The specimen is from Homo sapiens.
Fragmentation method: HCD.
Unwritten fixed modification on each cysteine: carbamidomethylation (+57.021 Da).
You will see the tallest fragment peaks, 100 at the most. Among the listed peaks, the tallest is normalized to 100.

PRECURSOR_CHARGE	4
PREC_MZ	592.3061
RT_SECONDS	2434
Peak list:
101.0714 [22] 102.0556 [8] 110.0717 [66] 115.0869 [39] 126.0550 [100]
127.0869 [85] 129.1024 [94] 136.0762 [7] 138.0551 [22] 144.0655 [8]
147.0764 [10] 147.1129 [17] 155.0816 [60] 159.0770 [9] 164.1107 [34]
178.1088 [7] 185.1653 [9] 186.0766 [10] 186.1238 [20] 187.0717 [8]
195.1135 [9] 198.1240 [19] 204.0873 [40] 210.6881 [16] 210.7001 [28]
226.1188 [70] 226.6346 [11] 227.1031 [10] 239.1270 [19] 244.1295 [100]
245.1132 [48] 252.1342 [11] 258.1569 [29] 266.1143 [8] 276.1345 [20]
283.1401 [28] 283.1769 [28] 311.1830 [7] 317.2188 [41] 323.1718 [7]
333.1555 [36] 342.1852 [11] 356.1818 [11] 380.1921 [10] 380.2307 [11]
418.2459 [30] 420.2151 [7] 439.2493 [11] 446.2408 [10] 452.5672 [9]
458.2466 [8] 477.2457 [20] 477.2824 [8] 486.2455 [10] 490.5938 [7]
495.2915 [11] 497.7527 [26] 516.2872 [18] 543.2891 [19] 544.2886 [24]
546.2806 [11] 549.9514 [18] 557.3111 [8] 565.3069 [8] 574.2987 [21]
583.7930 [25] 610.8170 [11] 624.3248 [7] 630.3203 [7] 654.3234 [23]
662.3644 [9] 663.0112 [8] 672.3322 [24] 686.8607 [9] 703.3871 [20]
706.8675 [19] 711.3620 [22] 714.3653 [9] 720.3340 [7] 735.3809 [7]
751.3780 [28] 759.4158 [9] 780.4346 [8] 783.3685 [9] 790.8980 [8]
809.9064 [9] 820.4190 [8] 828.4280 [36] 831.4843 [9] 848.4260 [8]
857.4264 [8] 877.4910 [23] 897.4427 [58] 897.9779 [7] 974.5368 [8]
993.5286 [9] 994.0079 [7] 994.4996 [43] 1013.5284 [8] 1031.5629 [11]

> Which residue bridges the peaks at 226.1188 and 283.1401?
Gap: 57.0213 | Match: glycine (G) | Residue mass: 57.0215

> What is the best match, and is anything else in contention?
PQGPPPHPGKPQGPPPQEGNKPQ - 99%

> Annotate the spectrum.
244.1295 = y2 | 226.1188 = b2 | 110.0717 = imm H | 897.4427 = y8 | 994.4996 = y9 | 828.4280 = y16 2+ | 283.1401 = b3 | 283.1769 = int(PGK) | 497.7527 = y9 2+ | 672.3322 = y6 | 654.3234 = y6-H2O | 101.0714 = imm Q | 711.3620 = b7 | 574.2987 = b6 | 477.2457 = b5 | 543.2891 = y5 | 198.1240 = a2 | 546.2806 = y10 2+ | 356.1818 = b7 2+ | 380.2307 = int(PGKP) | 252.1342 = int(GPP) | 380.1921 = b4 | 147.0764 = y1 | 486.2455 = int(PPHPG) | 227.1031 = y2-NH3 | 686.8607 = b14 2+ | 714.3653 = y21 3+ | 783.3685 = y7-NH3 | 993.5286 = b10 | 458.2466 = b14 3+ | 663.0112 = y19 3+ | 266.1143 = b3-NH3 | 565.3069 = int(PGKPQG) | 102.0556 = imm E | 323.1718 = int(PPQ) | 490.5938 = b15 3+ | 994.0079 = y19 2+ | 735.3809 = b15 2+

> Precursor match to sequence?
The m/z calculates to 592.3055, so the error is +1.1 ppm.

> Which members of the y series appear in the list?
y1, y2, y5, y6, y8, y9, y10, y16, y19 and y21.